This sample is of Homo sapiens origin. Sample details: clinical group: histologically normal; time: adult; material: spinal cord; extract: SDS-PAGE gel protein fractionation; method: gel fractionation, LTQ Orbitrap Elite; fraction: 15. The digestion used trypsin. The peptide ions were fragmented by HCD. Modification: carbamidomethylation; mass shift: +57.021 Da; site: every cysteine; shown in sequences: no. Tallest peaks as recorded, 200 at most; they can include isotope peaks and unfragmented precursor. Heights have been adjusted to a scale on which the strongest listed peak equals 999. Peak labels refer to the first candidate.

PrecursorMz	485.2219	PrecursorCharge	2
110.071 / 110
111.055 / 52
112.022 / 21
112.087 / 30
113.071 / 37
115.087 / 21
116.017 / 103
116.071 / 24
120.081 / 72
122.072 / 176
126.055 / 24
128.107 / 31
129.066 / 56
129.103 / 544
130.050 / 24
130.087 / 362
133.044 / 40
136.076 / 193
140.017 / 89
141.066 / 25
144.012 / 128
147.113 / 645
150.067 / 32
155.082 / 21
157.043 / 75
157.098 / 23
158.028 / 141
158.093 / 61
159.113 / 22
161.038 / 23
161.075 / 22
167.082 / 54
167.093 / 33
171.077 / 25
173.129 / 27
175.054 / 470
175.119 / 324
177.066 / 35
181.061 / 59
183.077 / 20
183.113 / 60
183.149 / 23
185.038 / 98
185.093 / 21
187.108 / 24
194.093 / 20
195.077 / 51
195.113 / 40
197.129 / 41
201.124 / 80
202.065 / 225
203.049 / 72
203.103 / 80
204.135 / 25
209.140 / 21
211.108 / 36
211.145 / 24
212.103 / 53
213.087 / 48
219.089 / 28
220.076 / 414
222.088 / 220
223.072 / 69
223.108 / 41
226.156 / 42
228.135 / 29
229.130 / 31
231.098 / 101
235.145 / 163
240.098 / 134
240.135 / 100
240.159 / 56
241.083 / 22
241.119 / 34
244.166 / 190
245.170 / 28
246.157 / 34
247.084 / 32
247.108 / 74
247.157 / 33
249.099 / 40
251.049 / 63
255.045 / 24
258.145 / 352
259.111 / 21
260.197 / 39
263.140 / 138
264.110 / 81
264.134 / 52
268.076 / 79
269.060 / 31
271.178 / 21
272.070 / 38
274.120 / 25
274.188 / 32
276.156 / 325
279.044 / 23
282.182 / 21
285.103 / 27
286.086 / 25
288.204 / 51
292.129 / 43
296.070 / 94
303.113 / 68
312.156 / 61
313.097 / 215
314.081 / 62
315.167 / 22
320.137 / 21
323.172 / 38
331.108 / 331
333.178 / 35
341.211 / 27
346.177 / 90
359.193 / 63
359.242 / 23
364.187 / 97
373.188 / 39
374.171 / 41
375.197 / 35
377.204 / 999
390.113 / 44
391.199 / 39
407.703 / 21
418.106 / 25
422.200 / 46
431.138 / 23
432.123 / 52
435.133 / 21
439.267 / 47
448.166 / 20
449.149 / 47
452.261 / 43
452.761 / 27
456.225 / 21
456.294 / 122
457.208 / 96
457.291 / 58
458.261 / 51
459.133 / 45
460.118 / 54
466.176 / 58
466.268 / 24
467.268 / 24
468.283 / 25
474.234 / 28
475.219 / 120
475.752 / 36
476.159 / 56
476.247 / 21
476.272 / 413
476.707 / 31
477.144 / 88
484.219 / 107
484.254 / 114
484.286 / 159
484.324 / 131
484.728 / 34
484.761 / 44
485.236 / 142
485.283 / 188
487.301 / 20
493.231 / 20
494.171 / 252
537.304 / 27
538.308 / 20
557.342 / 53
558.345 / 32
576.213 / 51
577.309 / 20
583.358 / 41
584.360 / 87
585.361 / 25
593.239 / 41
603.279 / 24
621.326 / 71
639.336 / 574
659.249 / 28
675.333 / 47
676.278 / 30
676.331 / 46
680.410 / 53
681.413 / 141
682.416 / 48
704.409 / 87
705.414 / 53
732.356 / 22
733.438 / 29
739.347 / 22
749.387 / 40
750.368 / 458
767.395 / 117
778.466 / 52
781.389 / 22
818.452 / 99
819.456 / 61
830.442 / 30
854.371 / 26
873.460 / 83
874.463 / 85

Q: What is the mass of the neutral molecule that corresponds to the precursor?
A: Computed: 968.429 Da. Method: (m/z − 1.00728) × 2.

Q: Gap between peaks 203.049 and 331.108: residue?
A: The step is 128.059; glutamine (Q) has residue mass 128.059 and matches it.

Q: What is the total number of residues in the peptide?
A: It contains 7 residues.

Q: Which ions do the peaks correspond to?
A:
147.11  y1
276.16  y2
377.20  y3
476.27  y4
639.34  y5
767.40  y6
203.05  b1
331.11  b2
494.17  b3
593.24  b4
129.10  y1-H2O
130.09  y1-NH3
258.15  y2-H2O
359.19  y3-H2O
458.26  y4-H2O
621.33  y5-H2O
749.39  y6-H2O
750.37  y6-NH3
375.20  y6-H2O++
313.10  b2-H2O
314.08  b2-NH3
476.16  b3-H2O
477.14  b3-NH3
576.21  b4-NH3
676.28  b5-H2O
175.05  a1
303.11  a2
466.18  a3
476.71  p-NH3++
173.13  internal VT-CO
183.11  internal VT-H2O
201.12  internal VT
203.10  internal TE-CO
213.09  internal TE-H2O
231.10  internal TE
235.15  internal YV-CO
263.14  internal YV
264.13  internal QY-CO
292.13  internal QY
346.18  internal YVT-H2O
364.19  internal YVT
391.20  internal QYV
493.23  internal YVTE
133.04  C(cam) immonium
136.08  Y immonium

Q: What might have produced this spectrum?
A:
1) [Acetyl]-CQYVTEK - 99%

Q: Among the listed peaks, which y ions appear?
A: y1, y2, y3, y4, y5 and y6.